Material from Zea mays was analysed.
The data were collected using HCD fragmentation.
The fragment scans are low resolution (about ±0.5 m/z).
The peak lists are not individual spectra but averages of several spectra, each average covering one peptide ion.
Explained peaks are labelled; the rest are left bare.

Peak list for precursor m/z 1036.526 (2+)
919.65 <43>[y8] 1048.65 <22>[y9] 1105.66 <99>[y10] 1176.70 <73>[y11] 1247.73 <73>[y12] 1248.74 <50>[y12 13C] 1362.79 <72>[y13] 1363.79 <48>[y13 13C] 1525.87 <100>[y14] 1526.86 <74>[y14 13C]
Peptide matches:
  AGVYGVYDAAGELQFVGISR [good, 90%]
Chemical formula: C94H142N24O29
Calculated monoisotopic mass: 2071.0375 Da
Explained intensity: 100%
Residues the ladder does not order: A1-V6, L13-R20